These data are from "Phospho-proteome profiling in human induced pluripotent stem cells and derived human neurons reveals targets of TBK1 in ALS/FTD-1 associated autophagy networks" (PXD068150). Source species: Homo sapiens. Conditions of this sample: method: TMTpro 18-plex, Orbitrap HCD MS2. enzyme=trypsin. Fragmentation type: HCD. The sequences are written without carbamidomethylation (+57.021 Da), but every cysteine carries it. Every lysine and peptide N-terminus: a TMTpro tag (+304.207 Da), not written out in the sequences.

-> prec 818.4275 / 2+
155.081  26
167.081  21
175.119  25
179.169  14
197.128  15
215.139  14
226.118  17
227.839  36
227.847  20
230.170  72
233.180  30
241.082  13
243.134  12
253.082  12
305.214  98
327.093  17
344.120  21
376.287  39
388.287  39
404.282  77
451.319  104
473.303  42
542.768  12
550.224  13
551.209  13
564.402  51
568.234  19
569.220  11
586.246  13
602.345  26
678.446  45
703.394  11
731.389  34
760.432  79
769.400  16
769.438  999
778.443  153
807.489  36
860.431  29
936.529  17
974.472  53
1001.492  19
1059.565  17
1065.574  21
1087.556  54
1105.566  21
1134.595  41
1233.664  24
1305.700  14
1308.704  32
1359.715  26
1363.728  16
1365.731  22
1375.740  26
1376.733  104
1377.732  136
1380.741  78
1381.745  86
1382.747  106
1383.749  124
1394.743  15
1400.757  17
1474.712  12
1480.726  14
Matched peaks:
305.21	tag ion
376.29	a1
404.28	b1
451.32	y1
473.30	b2-H3PO4
564.40	y2
602.35	b3-H3PO4
678.45	y3
731.39	b4-H3PO4
769.44	precursor-H3PO4++
807.49	y4
860.43	b5-H3PO4
936.53	y5
974.47	b6-H3PO4
1065.57	y6
1087.56	b7-H3PO4
1134.60	y7-H3PO4
Sequence: VS(ph)EEENLK
How sure: very strong
Other contenders: n/a
Mods: phosphorylation on S2; Elemental formula: C55[13C]14H117N12[15N]4O26P; Calculated mass: 1634.8414 Da; Mass error: -0.6 ppm; Explained intensity: 52%; Species: Homo sapiens; Residues the ladder does not order: none